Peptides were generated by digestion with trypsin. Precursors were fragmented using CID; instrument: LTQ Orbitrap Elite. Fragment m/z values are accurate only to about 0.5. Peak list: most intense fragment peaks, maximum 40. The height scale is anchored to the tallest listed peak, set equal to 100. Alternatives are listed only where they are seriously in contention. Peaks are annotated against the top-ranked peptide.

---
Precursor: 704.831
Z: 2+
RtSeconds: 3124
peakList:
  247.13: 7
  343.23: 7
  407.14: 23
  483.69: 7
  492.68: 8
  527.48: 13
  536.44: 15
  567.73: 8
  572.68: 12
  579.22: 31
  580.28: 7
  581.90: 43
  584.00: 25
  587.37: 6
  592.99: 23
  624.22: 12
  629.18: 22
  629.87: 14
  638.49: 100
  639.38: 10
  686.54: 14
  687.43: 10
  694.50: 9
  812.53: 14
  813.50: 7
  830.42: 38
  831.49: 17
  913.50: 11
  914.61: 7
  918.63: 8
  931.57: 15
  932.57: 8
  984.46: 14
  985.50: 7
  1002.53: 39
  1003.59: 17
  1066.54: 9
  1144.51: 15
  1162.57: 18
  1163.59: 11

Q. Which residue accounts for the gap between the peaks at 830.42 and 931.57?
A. The distance between the peaks is 101.15, which fits the residue mass of threonine (T), 101.05.

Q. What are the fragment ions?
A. y2 +LD 247.13, y3 +C[Carbamidomethyl] 407.14, y5 +TA 579.22, y10 1066.54, b3 +EGR 343.23, b5 +PF 587.37, b8 +SGV 830.42, b9 +T 931.57, b10 +A 1002.53, b11 +C[Carbamidomethyl] 1162.57, b11++ 581.90, b12++ +L 638.49, b9-H2O 913.50, b10-H2O 984.46, b11-H2O 1144.51, y5 M+1 580.28, b8 M+1 831.49, b9-H2O M+1 914.61, b9 M+1 932.57, b10 M+1 1003.59, b11 M+1 1163.59

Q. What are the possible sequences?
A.
1. EGRPFSGVTAC[Carbamidomethyl]LD (confidence 99%)